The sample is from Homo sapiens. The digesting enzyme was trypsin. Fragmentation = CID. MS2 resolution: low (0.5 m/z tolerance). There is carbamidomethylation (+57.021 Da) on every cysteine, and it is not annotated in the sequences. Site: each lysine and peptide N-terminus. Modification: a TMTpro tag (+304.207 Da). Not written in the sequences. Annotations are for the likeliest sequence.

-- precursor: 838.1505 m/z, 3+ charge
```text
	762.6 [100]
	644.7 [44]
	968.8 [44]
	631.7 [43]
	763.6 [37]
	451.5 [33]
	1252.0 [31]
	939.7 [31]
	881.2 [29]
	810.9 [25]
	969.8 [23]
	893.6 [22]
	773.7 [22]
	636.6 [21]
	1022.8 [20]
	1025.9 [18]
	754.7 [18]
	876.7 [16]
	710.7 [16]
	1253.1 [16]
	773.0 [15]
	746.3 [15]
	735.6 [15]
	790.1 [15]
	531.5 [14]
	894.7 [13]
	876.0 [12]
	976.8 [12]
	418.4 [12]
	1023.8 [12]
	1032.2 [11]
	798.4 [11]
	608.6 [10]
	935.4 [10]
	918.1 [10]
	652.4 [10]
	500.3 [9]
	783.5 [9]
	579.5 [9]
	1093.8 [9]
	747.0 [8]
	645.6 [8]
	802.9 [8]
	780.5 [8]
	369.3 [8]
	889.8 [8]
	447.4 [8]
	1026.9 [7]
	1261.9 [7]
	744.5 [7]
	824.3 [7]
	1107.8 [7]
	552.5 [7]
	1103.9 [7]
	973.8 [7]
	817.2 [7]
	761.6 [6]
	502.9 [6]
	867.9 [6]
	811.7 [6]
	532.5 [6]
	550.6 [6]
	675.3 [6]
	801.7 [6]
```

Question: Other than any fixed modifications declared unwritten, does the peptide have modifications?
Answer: No reportable modification.

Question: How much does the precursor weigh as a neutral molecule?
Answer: 2511.430 Da, i.e. (m/z − 1.00728) × 3.

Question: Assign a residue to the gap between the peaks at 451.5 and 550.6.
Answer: It works out to 99.1, which fits valine (V) (residue mass 99.1).

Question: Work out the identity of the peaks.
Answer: 451.5 y1 +K, 550.6 y2 +V, 762.6 y4 +PD, 893.6 y5 +M, 447.4 y5++, 1022.8 y6 +E, 1093.8 y7 +A, 1261.9 y9 +PA, 631.7 y9++, 773.0 y12++ +GPE, 935.4 y15++ +PVQ, 418.4 b1 +I, 531.5 b2 +I, 644.7 b3 +L, 968.8 b6 +PVQ, 1025.9 b7 +G, 1252.0 b9 +PE, 675.3 b10++ +P, 710.7 b11++ +A, 746.3 b12++ +A, 810.9 b13++ +E, 735.6 y11-H2O++, 801.7 b13-H2O++, 645.6 b3 M+1, 763.6 y4 M+1, 894.7 y5 M+1, 969.8 b6 M+1, 1023.8 y6 M+1, 1026.9 b7 M+1, 1253.1 b9 M+1

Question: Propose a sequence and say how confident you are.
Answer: {"IILPVQGPEPAAEMPDVK": 0.99}

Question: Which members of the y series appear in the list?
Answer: y1, y2, y4, y5, y6, y7, y9, y12 and y15.

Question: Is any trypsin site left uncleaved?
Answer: Missed cleavages: none.

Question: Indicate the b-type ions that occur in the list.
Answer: b1, b2, b3, b6, b7, b9, b10, b11, b12 and b13.

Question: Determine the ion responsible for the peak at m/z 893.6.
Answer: Ion y5 is the peak at m/z 893.6: the last 5 residues (MPDVK), charge 1+.